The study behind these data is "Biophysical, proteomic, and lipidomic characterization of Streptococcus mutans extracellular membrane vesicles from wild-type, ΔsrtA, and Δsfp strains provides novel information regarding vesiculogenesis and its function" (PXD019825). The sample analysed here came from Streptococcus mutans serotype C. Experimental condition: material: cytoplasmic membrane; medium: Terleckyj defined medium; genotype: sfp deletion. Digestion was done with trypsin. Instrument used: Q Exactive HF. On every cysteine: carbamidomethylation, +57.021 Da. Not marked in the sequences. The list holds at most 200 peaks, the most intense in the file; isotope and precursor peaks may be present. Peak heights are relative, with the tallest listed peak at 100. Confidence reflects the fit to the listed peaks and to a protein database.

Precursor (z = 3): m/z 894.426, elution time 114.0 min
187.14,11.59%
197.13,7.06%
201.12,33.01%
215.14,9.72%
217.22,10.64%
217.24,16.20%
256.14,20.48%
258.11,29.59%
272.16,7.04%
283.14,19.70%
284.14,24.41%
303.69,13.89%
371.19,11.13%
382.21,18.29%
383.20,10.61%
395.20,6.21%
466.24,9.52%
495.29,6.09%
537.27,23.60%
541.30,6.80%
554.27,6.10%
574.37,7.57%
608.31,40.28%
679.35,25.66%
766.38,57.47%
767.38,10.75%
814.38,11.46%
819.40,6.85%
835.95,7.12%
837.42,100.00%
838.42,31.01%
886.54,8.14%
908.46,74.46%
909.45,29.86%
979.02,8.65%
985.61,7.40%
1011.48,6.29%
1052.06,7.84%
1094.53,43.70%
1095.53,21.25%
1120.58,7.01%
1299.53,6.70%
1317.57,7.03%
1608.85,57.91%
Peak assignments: 837.42 y9; 908.46 y10; 766.38 y8; 1094.53 y11; 608.31 y6; 201.12 b2; 838.42 y9 iso1; 679.35 y7; 284.14 internal PW; 537.27 y5; 1095.53 y11 iso1; 256.14 internal PW-CO; 767.38 y8 iso1; 383.20 internal PWV; 466.24 y4; 272.16 b3; 819.40 y9-H2O; 395.20 y3; 554.27 internal PWVGN
Candidates, best first: {"SLAPWVGNYWGNGGQWAASAAAAGYR": "90%"}
Modified residues: none
Calculated monoisotopic mass: 2680.2571 Da
Share of listed intensity explained: 62%
Backbone bonds with an ion: 11 of 25
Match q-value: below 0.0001
Probably mixed in: AGEIIGIAGIDGNGQSELVQAITGLRK (3+), giving 258.11 b3; 371.19 b4; 541.30 b6; 574.37 y5; 886.54 y8; 985.61 y9